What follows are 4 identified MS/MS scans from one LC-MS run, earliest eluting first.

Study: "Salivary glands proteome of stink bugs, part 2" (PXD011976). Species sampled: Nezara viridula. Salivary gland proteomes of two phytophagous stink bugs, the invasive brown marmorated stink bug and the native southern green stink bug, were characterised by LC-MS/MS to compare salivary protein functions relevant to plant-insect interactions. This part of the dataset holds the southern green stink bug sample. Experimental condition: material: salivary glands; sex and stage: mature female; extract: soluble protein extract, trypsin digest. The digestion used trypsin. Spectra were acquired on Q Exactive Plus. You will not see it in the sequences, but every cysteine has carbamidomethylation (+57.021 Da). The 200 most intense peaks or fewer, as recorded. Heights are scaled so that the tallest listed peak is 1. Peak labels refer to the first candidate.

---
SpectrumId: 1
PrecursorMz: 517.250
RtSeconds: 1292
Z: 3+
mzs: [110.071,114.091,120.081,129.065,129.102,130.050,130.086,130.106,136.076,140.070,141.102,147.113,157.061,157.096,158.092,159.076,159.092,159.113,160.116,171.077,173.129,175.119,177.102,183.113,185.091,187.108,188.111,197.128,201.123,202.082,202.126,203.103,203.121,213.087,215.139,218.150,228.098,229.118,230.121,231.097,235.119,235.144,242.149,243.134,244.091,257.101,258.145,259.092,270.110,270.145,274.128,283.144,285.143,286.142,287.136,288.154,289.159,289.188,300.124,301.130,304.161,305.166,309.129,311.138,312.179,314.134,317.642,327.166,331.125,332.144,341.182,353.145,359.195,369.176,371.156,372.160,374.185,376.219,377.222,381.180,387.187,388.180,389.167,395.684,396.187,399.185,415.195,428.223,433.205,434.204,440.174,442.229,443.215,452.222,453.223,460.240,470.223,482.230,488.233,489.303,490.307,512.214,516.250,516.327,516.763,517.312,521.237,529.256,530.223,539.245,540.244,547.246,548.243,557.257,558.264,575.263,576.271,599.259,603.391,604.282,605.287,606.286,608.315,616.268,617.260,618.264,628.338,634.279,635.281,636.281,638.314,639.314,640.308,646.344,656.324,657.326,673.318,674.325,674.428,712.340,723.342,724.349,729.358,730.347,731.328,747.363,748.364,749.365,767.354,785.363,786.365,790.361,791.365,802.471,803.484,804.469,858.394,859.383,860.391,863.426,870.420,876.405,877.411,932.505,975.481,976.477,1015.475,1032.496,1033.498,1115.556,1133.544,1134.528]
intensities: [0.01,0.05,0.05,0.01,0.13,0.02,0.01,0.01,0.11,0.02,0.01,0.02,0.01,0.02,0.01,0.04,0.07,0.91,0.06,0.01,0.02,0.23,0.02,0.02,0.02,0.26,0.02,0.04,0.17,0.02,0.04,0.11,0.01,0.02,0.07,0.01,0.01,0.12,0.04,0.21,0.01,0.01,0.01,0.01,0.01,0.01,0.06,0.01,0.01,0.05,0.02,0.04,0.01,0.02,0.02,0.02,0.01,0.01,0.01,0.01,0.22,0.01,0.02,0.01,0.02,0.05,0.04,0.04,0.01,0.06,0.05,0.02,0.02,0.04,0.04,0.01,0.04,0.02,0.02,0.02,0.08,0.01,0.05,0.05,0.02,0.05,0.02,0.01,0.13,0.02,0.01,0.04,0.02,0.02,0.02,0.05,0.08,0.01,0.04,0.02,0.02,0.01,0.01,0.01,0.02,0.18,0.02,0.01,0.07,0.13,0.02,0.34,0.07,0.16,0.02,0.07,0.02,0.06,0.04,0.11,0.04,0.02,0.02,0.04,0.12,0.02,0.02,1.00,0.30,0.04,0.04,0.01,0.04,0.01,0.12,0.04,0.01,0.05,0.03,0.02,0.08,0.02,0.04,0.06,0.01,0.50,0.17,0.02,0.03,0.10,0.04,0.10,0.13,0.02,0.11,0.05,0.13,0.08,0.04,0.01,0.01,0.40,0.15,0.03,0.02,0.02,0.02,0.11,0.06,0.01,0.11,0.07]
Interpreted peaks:
175.119 y1
304.161 y2
433.205 y3
547.246 y4
274.128 y4 2+
634.279 y5
317.642 y5 2+
747.363 y6
374.185 y6 2+
876.405 y7
975.481 y8
1032.496 y9
1133.544 y10
187.108 b2
288.154 b3
575.263 b6
158.092 y1-NH3
287.136 y2-NH3
415.195 y3-H2O
530.223 y4-NH3
616.268 y5-H2O
309.129 y5-NH3 2+
729.358 y6-H2O
858.394 y7-H2O
859.383 y7-NH3
1015.475 y9-NH3
673.318 y12-H2O 2+
723.342 y13-NH3 2+
270.145 b3-H2O
399.185 b4-H2O
557.257 b6-H2O
656.324 b7-H2O
785.363 b8-H2O
159.113 a2
129.102 internal GV-CO
157.096 internal GV
159.076 internal TG
173.129 internal VT-CO
183.113 internal VT-H2O
201.123 internal VT
202.082 internal SN
203.103 internal TE-CO
213.087 internal TE-H2O
215.139 internal EL-CO
231.097 internal TE
243.134 internal EL
244.091 internal NE
258.145 internal TGV
259.092 internal EE
286.142 internal GVE
314.134 internal TET-H2O
331.125 internal SNE
332.144 internal TET
387.187 internal ETGV
389.167 internal TETG
130.106 internal GV-CO M+1
160.116 a2 M+1
188.111 b2 M+1
202.126 internal VT M+1
305.166 y2 M+1
558.264 b6-H2O M+1
576.271 b6 M+1
635.281 y5 M+1
636.281 y5 M+2
657.326 b7-H2O M+1
748.364 y6 M+1
749.365 y6 M+2
786.365 b8-H2O M+1
860.391 y7-NH3 M+1
877.411 y7 M+1
1033.498 y9 M+1
Leading candidate: SVTETGVELSNEER
Confidence: 99%
Probable co-eluting peptide: VEEAIISAAK, 2+, precursor 515.79. Ions: y1 147.113, y2 218.150, b2 229.118, y3 289.188, y4 376.219, y5 489.303, y8 802.471

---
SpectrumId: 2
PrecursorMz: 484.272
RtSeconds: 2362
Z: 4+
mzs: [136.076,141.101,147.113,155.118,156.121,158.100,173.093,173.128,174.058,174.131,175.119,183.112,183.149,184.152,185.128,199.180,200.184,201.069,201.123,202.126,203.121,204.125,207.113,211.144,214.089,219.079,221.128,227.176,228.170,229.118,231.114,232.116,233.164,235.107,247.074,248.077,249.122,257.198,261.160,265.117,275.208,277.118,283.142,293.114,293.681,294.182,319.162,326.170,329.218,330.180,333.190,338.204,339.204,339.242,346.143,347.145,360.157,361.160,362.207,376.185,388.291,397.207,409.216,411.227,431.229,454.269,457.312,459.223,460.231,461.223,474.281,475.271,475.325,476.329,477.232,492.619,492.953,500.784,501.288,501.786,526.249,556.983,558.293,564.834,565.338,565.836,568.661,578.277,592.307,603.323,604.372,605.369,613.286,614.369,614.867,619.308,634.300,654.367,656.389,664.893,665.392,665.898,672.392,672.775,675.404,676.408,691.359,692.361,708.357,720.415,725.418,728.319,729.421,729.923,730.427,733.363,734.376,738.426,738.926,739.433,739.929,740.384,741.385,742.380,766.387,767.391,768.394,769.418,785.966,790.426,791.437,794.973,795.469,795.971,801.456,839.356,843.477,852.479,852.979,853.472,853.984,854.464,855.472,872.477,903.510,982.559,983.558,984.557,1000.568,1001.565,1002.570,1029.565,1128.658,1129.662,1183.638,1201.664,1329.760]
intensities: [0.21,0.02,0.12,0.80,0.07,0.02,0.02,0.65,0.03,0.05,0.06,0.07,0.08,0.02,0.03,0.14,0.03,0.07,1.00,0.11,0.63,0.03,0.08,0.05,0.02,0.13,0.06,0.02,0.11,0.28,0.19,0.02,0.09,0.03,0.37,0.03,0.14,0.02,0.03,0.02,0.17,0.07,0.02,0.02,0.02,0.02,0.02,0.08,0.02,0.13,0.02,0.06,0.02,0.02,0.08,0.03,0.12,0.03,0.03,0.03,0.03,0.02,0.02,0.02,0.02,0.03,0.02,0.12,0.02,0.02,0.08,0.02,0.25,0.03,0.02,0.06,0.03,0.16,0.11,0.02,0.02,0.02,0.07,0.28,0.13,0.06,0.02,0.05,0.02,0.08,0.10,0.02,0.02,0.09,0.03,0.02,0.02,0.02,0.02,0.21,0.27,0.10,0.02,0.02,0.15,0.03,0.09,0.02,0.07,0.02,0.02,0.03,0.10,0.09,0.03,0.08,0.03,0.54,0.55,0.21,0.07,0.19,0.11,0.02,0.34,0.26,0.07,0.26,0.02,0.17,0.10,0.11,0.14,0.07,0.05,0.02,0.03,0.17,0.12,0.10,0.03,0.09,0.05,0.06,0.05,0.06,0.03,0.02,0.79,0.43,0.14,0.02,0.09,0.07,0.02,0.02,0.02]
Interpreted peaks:
147.113 y1
275.208 y2
388.291 y3
475.325 y4
604.372 y5
675.404 y6
338.204 y6 2+
790.426 y7
903.510 y8
1000.568 y9
500.784 y9 2+
1128.658 y10
564.834 y10 2+
614.369 y11 2+
664.893 y12 2+
738.426 y13 2+
492.619 y13 3+
794.973 y14 2+
852.479 y15 2+
568.661 y15 3+
231.114 b2
346.143 b3
459.223 b4
257.198 y2-H2O
457.312 y4-H2O
293.681 y5-H2O 2+
982.559 y9-H2O
656.389 y12-NH3 2+
729.421 y13-H2O 2+
785.966 y14-H2O 2+
843.477 y15-H2O 2+
203.121 a2
431.229 a4
326.170 internal PID
329.218 internal TVK
360.157 internal MDL
362.207 internal LFT
376.185 internal DLF
397.207 internal PIDA
454.269 internal KPID
477.232 internal DLFT
526.249 internal PIDAE
613.286 internal PIDAES
204.125 a2 M+1
232.116 b2 M+1
347.145 b3 M+1
361.160 internal MDL M+1
460.231 b4 M+1
476.329 y4 M+1
492.953 y13 3+ M+1
501.288 y9 2+ M+1
501.786 y9 2+ M+2
565.338 y10 2+ M+1
565.836 y10 2+ M+2
614.867 y11 2+ M+1
665.392 y12 2+ M+1
665.898 y12 2+ M+2
676.408 y6 M+1
729.923 y13-H2O 2+ M+1
730.427 y13-H2O 2+ M+2
738.926 y13 2+ M+1
739.433 y13 2+ M+2
739.929 y13 2+ M+3
795.469 y14 2+ M+1
795.971 y14 2+ M+2
852.979 y15 2+ M+1
983.558 y9-H2O M+1
984.557 y9-H2O M+2
1001.565 y9 M+1
1002.570 y9 M+2
1129.662 y10 M+1
Leading candidate: VMDLFTVKPIDAESIKK
Confidence: 99%

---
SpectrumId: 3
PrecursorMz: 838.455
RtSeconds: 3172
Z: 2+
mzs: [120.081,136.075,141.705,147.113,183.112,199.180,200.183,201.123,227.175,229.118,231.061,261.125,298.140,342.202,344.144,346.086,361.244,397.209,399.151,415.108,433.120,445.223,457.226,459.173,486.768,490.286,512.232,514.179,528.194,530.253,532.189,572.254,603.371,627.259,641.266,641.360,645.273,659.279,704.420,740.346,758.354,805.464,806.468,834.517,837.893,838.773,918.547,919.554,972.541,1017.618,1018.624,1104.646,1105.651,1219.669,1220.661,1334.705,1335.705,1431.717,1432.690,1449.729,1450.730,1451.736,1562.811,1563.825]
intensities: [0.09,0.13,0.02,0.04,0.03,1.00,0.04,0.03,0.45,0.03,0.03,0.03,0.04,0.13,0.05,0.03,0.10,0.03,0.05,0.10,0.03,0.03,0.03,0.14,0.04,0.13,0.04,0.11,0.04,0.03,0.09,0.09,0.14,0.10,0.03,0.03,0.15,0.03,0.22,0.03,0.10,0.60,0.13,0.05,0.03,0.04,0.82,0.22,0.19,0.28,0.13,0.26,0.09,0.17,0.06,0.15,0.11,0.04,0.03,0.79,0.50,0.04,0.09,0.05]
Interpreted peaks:
147.113 y1
361.244 y3
490.286 y4
603.371 y5
704.420 y6
805.464 y7
918.547 y8
1017.618 y9
1104.646 y10
1219.669 y11
1334.705 y12
1449.729 y13
1562.811 y14
227.175 b2
342.202 b3
457.226 b4
572.254 b5
758.354 b7
1431.717 y13-H2O
1432.690 y13-NH3
740.346 b7-H2O
199.180 a2
201.123 internal LD-CO
229.118 internal LD
231.061 internal DD
344.144 internal LDD
346.086 internal DDD
433.120 internal DDDS
459.173 internal LDDD
200.183 a2 M+1
806.468 y7 M+1
919.554 y8 M+1
1018.624 y9 M+1
1105.651 y10 M+1
1335.705 y12 M+1
1450.730 y13 M+1
1451.736 y13 M+2
1563.825 y14 M+1
Leading candidate: ILDDDSVITTLETLK
Confidence: 99%

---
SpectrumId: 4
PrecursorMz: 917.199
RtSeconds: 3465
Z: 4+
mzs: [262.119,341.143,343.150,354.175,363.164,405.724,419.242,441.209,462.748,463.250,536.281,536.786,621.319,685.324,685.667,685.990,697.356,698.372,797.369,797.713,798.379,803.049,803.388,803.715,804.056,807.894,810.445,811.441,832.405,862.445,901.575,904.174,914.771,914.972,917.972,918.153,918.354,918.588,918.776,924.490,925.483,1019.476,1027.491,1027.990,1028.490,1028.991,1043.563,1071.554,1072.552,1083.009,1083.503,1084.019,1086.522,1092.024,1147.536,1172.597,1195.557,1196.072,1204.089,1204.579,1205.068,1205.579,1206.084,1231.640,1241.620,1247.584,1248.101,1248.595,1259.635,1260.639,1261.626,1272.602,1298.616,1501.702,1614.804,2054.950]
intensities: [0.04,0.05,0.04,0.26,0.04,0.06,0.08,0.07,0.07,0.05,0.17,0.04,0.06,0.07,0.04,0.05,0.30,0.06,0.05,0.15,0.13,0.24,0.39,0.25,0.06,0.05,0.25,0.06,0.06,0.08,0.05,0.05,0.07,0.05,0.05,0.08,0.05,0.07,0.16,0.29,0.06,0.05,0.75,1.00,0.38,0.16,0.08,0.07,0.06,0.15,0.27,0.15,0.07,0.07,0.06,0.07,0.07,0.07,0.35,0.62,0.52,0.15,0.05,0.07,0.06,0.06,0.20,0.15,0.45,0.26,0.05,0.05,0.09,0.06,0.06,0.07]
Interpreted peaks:
419.242 y3
862.445 y7
1086.522 y9
1272.602 y10
1501.702 y12
807.894 y13 2+
1027.491 y17 2+
685.324 y17 3+
1204.089 y20 2+
803.049 y20 3+
1247.584 y21 2+
914.771 y23 3+
697.356 b7
810.445 b8
405.724 b8 2+
924.490 b9
462.748 b9 2+
1071.554 b10
536.281 b10 2+
1172.597 b11
1259.635 b12
1083.009 y18-NH3 2+
1195.557 y20-NH3 2+
1241.620 b12-H2O
621.319 b12-H2O 2+
798.379 b15-NH3 2+
1043.563 a10
1231.640 a12
262.119 internal NF
341.143 internal PNE
354.175 internal PQQ
363.164 internal NFT
441.209 internal SPQQ
463.250 b9 2+ M+1
536.786 b10 2+ M+1
803.388 y20 3+ M+1
803.715 y20 3+ M+2
804.056 y20 3+ M+3
1027.990 y17 2+ M+1
1028.490 y17 2+ M+2
1028.991 y17 2+ M+3
1072.552 b10 M+1
1083.503 y18-NH3 2+ M+1
1260.639 b12 M+1
Leading candidate: TDRPAGVINFTSPQQPNEVLNDWSHNLTDLMR
Confidence: 90%